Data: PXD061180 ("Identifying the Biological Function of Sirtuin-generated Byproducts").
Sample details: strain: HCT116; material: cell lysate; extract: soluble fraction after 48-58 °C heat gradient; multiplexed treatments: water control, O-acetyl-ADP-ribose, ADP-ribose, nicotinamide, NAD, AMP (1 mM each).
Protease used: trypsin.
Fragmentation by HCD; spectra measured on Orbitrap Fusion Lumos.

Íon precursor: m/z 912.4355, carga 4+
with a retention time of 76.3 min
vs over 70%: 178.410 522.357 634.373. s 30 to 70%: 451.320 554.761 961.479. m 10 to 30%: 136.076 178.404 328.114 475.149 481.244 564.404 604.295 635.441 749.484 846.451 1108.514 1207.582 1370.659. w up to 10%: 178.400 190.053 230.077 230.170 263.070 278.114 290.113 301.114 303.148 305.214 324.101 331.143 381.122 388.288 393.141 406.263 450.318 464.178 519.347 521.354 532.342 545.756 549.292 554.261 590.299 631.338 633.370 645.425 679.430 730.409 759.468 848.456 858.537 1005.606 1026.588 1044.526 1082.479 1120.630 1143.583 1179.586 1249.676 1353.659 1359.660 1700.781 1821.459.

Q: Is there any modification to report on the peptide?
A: Yes, record a TMTpro tag on the N-terminus, oxidation on M7, carbamidomethylation on C10 and a TMTpro tag on K26.

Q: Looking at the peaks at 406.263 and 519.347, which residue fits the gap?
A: Measured gap 113.084 versus residue mass 113.084: a match to leucine or isoleucine (L/I).

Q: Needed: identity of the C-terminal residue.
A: Lysine (K)

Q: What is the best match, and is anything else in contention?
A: [TMTpro]-TLDPDDM[Oxidation]VYC[Carbamidomethyl]GIYDNALDNDNYNLAK[TMTpro] (99%)

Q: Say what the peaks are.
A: 136.076 (imm(Y)) | 230.077 (internal DN) | 263.070 (internal DM[Oxidation]) | 278.114 (internal NY) | 301.114 (internal DNA) | 305.214 (tag ion) | 324.101 (internal YC[Carbamidomethyl]) | 328.114 (internal DPD) | 331.143 (internal C[Carbamidomethyl]GI) | 381.122 (internal YC[Carbamidomethyl]G) | 393.141 (internal YDN) | 406.263 (b1) | 451.320 (y1) | 464.178 (internal YDNA) | 475.149 (internal PDDM[Oxidation]) | 519.347 (b2) | 522.357 (y2) | 634.373 (b3) | 635.441 (y3) | 749.484 (y4) | 846.451 (b5) | 961.479 (b6) | 1026.588 (y6) | 1108.514 (b7) | 1143.583 (b8-CH4SO) | 1179.586 (a8) | 1207.582 (b8) | 1353.659 (y9-NH3) | 1700.781 (b12)

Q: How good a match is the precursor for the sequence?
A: Compared with the calculated m/z (912.4348), the error amounts to +0.8 ppm.